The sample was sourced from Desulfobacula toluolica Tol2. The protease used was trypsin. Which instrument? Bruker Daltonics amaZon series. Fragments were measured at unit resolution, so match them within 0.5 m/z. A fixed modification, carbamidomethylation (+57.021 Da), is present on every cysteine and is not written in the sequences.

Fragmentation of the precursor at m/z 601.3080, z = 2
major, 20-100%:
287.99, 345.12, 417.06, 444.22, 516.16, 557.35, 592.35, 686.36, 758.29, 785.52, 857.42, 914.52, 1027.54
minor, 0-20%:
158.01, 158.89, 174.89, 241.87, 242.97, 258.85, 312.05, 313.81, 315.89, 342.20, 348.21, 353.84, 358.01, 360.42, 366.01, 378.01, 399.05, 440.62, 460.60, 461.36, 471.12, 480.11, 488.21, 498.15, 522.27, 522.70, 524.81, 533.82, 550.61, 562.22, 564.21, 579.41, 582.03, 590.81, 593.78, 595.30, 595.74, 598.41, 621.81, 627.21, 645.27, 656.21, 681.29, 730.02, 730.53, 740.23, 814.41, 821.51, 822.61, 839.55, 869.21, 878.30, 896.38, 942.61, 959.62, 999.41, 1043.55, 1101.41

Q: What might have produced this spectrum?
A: TGEEVEIVGIR
Confidence: near certain

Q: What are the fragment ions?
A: y1-NH3 158.01; b2 158.89; y1 174.89; b3 or y2 287.99; y3 345.12; b4-H2O 399.05; b4 417.06; y4 444.22; a5 488.21; b5-H2O 498.15; b5 516.16; y9(2+) 522.27; y5 557.35; prec-H2O(2+) 592.35; b6-H2O 627.21; b6 645.27; y6 686.36; b7-H2O 740.23; b7 758.29; y7 785.52; b8-H2O 839.55; b8 857.42; b9-H2O or y8-H2O 896.38; y8 914.52; b10 1027.54; y9 1043.55